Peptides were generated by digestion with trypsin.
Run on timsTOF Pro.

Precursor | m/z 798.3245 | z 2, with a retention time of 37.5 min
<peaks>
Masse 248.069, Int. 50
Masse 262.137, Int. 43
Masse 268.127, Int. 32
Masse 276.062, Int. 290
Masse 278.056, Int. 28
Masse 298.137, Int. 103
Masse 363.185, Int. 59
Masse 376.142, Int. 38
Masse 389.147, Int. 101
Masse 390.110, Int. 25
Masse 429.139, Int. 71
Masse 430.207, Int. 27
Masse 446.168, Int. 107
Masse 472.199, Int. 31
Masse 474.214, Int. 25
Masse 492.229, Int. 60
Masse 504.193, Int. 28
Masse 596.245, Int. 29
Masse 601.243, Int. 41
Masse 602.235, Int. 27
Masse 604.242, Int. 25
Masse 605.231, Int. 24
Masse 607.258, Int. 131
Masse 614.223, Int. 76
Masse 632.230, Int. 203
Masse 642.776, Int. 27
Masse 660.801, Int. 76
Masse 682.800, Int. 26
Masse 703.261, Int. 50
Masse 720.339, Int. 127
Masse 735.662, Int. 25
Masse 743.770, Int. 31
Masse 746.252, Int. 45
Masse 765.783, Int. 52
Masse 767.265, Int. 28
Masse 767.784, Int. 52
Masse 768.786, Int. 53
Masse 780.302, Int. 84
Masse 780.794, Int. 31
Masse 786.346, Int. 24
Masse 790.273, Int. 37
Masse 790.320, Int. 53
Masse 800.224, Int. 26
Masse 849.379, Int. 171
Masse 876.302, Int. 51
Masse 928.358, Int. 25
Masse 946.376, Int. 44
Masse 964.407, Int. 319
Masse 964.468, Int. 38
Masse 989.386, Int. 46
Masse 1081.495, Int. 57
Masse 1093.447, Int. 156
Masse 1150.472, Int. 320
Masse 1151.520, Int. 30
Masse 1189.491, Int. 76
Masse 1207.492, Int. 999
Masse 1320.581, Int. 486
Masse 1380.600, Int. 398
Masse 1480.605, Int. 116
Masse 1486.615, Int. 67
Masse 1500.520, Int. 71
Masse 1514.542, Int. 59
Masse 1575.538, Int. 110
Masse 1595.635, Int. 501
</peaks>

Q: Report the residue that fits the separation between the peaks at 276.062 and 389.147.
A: The peaks are 113.085 apart, matching leucine or isoleucine (L/I) with residue mass 113.084.

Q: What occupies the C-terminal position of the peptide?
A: Lysine, written K.

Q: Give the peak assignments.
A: y2 +DK at 262.137; y3 +T at 363.185; y4 +E at 492.229; y5 +D at 607.258; y6 +L at 720.339; y7 +E at 849.379; y8 +D at 964.407; y9 +E at 1093.447; y10 +G at 1150.472; y11 +G at 1207.492; y11²⁺ at 604.242; y12 +L at 1320.581; y13 +C(+57.02) at 1480.605; b2 +DC(+57.02) at 276.062; b3 +L at 389.147; b4 +G at 446.168; b6 +GE at 632.230; b8 +DE at 876.302; b9 +L at 989.386; y4-H2O at 474.214; y11-H2O at 1189.491; b6-H2O at 614.223; a2 at 248.069; precursor at 1595.635

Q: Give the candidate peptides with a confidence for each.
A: DC(+57.02)LGGEDELDETDK
Match probability: 99%

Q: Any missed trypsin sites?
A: It has none.